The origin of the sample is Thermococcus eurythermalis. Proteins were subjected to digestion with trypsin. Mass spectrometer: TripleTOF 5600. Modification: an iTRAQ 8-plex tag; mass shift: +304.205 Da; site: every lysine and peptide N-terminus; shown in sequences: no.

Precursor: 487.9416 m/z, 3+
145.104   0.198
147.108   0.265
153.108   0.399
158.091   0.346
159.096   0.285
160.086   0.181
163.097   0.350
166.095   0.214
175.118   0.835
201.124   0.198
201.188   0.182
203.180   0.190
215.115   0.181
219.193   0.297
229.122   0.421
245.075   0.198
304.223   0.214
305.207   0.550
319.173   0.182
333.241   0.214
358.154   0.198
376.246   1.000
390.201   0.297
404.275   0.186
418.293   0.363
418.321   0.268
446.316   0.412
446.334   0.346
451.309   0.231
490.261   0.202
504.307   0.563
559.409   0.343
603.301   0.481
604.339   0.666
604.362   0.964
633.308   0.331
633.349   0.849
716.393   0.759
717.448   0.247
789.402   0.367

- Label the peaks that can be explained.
  158.091 is y1-NH3, 175.118 is y1, 376.246 is b1, 504.307 is b2, 603.301 is y5, 633.349 is b3, 716.393 is y6

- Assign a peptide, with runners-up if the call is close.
  AQEILDEIAR (0.99)

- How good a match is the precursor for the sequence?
  That is an error of -7.6 ppm, since the calculated m/z is 487.9453.

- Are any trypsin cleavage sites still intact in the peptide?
  No, none.

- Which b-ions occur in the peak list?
  b1, b2 and b3.